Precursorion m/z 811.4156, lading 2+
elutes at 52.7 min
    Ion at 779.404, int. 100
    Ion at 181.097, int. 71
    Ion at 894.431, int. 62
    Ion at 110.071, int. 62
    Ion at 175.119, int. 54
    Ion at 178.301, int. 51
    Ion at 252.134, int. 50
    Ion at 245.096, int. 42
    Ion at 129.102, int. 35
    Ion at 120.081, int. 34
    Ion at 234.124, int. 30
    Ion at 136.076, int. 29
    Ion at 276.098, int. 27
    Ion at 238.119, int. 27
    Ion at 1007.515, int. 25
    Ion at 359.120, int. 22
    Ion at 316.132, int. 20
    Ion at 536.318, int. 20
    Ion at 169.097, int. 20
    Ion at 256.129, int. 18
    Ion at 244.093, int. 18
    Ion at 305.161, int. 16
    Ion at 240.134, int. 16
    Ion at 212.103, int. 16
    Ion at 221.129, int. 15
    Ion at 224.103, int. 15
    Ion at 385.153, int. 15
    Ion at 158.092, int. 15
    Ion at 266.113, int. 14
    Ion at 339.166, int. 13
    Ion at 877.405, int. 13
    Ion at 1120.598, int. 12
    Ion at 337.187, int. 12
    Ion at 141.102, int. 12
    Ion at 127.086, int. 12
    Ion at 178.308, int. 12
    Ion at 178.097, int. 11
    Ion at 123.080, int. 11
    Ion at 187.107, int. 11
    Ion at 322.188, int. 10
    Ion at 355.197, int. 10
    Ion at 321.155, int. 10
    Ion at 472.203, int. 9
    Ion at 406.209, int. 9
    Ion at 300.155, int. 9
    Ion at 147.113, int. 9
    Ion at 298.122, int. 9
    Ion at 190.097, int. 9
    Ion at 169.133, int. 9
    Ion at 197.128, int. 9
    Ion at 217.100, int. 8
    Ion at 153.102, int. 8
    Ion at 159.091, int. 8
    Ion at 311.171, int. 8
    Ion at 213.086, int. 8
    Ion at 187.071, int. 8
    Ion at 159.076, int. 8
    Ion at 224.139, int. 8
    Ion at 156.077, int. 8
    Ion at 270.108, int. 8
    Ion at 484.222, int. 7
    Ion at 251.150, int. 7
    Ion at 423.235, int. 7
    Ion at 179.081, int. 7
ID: M[Oxidation]PASVIIN[Deamidated]GGELTFR, 0.70; alternatively MP[Oxidation]ASVIIN[Deamidated]GGELTFR, 0.25
Localization is not certain.
Source protein: Basement membrane-specific heparan sulfate proteoglycan core protein (O3P69_003490, A0AAW0UMJ9); Precursor neutral mass: 1620.817 Da
What each peak is (first sequence): Imm-F (120.081), y1-NH3 (158.092), y1 (175.119), b2-CH4SO (181.097), a2 (217.100), internal PAS-H2O (238.119), internal GGE (244.093), b2 (245.096), b3-CH4SO (252.134), internal PAS (256.129), b3-H2O (298.122), internal GEL (300.155), y2-NH3 (305.161), b3 (316.132), y2 (322.188), b4-CH4SO (339.166), internal PASV (355.197), internal N[Deamidated]GGE (359.120), b4-H2O (385.153), y3-NH3 (406.209), y3 (423.235), b5-H2O (484.222), y4 (536.318), y7 (779.404), y8-NH3 (877.405), y8 (894.431), y9 (1007.515), y10 (1120.598)

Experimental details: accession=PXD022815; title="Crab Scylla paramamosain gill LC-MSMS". The sample material stems from Scylla paramamosain. The peptides come from proteins digested with trypsin. Setup: Orbitrap Fusion Lumos, HCD.